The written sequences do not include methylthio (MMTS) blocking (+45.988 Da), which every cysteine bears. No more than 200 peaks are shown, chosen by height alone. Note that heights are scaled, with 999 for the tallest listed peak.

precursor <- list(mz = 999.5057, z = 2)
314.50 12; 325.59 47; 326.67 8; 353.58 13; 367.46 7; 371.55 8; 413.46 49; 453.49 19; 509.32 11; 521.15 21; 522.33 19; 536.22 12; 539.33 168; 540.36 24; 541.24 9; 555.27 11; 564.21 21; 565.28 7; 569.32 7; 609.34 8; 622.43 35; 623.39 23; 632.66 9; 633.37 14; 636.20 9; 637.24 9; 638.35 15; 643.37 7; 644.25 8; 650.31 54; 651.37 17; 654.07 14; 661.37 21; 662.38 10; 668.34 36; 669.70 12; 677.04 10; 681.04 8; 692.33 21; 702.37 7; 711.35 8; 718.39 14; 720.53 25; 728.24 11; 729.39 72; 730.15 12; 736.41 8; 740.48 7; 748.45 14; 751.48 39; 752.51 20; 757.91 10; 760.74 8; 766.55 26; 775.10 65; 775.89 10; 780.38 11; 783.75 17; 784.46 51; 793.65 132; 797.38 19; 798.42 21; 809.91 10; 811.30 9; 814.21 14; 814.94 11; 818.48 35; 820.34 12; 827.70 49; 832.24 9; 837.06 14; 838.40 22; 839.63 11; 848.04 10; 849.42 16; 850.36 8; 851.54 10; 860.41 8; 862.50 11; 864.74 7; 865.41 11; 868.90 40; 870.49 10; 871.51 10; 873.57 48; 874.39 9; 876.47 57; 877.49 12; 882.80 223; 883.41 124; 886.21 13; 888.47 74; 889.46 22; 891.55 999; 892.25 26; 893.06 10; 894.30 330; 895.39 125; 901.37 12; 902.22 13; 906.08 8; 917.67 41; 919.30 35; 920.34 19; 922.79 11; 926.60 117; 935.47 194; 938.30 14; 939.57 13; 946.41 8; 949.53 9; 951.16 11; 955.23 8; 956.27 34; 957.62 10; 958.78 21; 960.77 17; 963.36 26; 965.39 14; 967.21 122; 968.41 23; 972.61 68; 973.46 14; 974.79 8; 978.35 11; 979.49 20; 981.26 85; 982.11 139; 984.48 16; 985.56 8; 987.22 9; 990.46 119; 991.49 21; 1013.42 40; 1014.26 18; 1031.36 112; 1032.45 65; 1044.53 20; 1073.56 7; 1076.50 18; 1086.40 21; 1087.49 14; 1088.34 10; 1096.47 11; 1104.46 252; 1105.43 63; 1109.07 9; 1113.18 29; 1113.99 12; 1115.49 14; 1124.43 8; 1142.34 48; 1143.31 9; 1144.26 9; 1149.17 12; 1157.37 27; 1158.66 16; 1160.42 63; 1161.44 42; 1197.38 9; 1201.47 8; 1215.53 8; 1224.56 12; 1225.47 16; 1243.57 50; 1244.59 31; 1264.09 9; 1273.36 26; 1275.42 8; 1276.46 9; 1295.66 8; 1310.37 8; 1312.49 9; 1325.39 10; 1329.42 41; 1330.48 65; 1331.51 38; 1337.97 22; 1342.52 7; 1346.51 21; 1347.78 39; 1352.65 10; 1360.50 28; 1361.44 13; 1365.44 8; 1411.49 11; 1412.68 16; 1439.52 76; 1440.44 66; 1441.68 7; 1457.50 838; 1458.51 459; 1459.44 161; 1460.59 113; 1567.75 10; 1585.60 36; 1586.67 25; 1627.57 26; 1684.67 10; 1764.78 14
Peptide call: SEPVKPSIEHPEEPAHSK
Confidence in the match: 0.90
Mods: none; Molecular formula: C87H136N24O30; Calculated monoisotopic mass: 1996.9854 Da; Precursor mass error: +5.7 ppm; Backbone bonds with an ion: 12 of 17; Protein: Hyaluronan/mRNA-binding protein domain-containing protein (BEMITA_LOCUS2887, A0A9P0EXT2); Precursor neutral mass: 1996.997 Da
Assigned peaks: 539.33 is y5, 668.34 is y6, 894.30 is y8, 1031.36 is y9, 1160.42 is y10, 1273.36 is y11, 1360.50 is y12, 1457.50 is y13, 729.39 is y13^2, 1585.60 is y14, 793.65 is y14^2, 891.55 is y16^2, 838.40 is b8, 967.21 is b9, 1104.46 is b10, 1330.48 is b12, 1627.57 is b15, 926.60 is b17^2, 521.15 is y5-H2O, 650.31 is y6-H2O, 1013.42 is y9-H2O, 1142.34 is y10-H2O, 1439.52 is y13-H2O, 1086.40 is b10-H2O, 990.46 is precursor-H2O^2, 540.36 is y5 M+1, 651.37 is y6-H2O M+1, 895.39 is y8 M+1, 968.41 is b9 M+1, 1014.26 is y9-H2O M+1, 1032.45 is y9 M+1, 1087.49 is b10-H2O M+1, 1105.43 is b10 M+1, 1143.31 is y10-H2O M+1, 1161.44 is y10 M+1, 1331.51 is b12 M+1, 1361.44 is y12 M+1, 1440.44 is y13-H2O M+1, 1458.51 is y13 M+1, 1586.67 is y14 M+1

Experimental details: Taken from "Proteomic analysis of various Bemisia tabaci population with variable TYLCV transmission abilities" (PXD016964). Source organism: Bemisia tabaci. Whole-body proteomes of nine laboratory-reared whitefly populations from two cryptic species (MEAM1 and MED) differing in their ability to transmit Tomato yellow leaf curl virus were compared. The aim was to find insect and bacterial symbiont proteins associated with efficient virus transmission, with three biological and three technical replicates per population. Recorded for this sample: material: whole adult insects; medium: cotton seedlings. Proteins were proteolysed with trypsin. The measurements were made on LTQ Orbitrap Velos. Fragments were measured at unit resolution, so match them within 0.5 m/z.